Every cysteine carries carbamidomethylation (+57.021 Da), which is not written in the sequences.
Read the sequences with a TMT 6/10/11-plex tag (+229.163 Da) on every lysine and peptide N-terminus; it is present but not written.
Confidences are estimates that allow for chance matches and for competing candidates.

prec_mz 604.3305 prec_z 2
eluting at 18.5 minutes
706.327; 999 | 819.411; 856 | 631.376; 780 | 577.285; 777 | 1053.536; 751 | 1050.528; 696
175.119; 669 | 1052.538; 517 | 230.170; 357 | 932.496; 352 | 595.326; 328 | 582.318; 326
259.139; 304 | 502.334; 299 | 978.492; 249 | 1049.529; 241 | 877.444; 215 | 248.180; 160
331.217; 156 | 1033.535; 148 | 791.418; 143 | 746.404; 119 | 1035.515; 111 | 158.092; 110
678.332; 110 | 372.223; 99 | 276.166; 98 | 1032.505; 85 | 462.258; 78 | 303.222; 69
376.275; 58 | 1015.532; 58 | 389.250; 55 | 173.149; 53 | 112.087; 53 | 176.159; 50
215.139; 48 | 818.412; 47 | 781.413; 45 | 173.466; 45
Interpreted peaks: 175.119: y_1 +R, 276.166: y_2 +T, 389.250: y_3 +I, 502.334: y_4 +I, 631.376: y_5 +E, 746.404: y_6 +D, 877.444: y_7 +M, 331.217: b_1 +T, 462.258: b_2 +M, 577.285: b_3 +D, 706.327: b_4 +E, 819.411: b_5 +I, 932.496: b_6 +I, 1033.535: b_7 +T, 158.092: y_1-NH3, 259.139: y_2-NH3, 372.223: y_3-NH3, 1015.532: b_7-H2O, 303.222: a_1, 678.332: a_4, 791.418: a_5, 595.326: parent-H2O++, 215.139: internal IT, 112.087: R-NH3 immonium, 230.170: tag ion
Peptide: TMDEIITR - very high, 99%
Chemical formula: C48[13C]4H91N12[15N]O17S | Theoretical neutral mass: 1206.6481 Da | Bonds covered: 7 of 7 | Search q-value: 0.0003 | Species: Chaetomium thermophilum | Neutral mass: 1206.646 Da

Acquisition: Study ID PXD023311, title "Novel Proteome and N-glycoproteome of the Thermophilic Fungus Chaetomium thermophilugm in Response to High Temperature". The specimen is from Thermochaetoides thermophila. Recorded for this sample: strain: CGMCC 3.17990; material: mycelium; medium: CCM medium; time: 3 days growth; temperature: 30, 50 and 55 °C mixed in one TMT set; fraction: 13. The peptides result from digestion with trypsin. Fragment spectra were generated by HCD and measured on Q Exactive Plus.